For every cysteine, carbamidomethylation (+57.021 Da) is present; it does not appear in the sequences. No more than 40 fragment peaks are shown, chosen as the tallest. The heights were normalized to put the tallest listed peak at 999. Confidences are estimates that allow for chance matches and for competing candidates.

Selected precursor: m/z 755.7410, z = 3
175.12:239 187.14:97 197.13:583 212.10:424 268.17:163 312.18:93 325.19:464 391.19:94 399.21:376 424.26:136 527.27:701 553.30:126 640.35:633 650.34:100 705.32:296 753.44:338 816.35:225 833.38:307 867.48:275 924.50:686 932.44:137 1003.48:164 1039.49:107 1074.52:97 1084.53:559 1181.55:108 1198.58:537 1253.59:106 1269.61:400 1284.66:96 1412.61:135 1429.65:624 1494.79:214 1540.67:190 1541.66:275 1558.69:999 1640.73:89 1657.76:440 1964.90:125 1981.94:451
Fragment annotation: y1 at 175.12, y3 at 391.19, y6 at 705.32, y7 at 833.38, y8 at 932.44, y9 at 1003.48, y10 at 1074.52, y12 at 1284.66, y14 at 1494.79, y7-NH3 at 816.35
Peptide: VNAGMAVKPLPLAAVQAQDTDR
Probability correct: 0.90
Mods: none
Molecular formula: C97H165N29O31S
Calculated monoisotopic mass: 2264.1947 Da
Intensity explained: 15%
Backbone bonds with an ion: 9 of 21
Source protein: DNA repair protein RadA (radA, A0A0B7GSC9)
Residues: 53-74
Neutral mass: 2264.201 Da
Order taken from the database: V1-K8, P9-L10, P11-L12, A17-D19, T20-D21
Apparently also in the isolation window: LTAPNLVECANCGNLIQSHR, 3+, precursor 756.37. Ions: y2 at 312.18, y3 at 399.21, y4 at 527.27, y5 at 640.35, y6 at 753.44, y7 at 867.48, y8 at 924.50, y9 at 1084.53, y10 at 1198.58, y11 at 1269.61, y12 at 1429.65, y13 at 1558.69, y14 at 1657.76, y17 at 1981.94

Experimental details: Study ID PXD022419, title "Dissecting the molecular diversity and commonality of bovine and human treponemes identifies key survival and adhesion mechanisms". Sample conditions: organism: Treponema phagedenis; material: cell pellet. The proteins had been digested by trypsin. Mass spectrometer: Q Exactive.